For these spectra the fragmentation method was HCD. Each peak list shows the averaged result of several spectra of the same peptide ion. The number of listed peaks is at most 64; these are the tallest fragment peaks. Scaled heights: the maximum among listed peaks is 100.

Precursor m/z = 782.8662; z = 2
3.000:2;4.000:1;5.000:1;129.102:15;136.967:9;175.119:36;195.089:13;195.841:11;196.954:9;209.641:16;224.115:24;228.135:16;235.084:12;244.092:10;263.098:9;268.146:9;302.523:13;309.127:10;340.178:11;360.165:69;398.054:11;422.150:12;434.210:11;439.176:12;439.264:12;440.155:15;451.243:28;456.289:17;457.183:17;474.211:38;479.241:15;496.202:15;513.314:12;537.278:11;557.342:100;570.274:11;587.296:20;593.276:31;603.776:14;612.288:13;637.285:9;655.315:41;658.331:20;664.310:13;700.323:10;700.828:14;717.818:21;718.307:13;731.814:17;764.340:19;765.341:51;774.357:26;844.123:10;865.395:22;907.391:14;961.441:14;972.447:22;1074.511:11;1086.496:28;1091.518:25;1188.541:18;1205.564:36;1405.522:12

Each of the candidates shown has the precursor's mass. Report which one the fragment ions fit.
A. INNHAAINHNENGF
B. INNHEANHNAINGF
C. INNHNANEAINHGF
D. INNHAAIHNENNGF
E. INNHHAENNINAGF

Answer: C (INNHNANEAINHGF).

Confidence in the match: high, 99%
Fragment ions: 195.09 = int HG, 228.14 = b2, 244.09 = int NE, 309.13 = int NHG, 360.17 = y3, 451.24 = a4, 457.18 = y4-17, 474.21 = y4, 479.24 = b4, 570.27 = y5-17, 587.30 = y5, 593.28 = b5, 603.78 = y11-17^2+, 612.29 = y11^2+, 658.33 = y6, 664.31 = b6, 700.32 = b13^2+, 700.83 = b13^2+ iso1, 717.82 = y13-17^2+, 774.36 = precursor-17^2+, 907.39 = b8, 972.45 = y9, 1074.51 = b10-17, 1086.50 = y10, 1091.52 = b10, 1188.54 = b11-17, 1205.56 = b11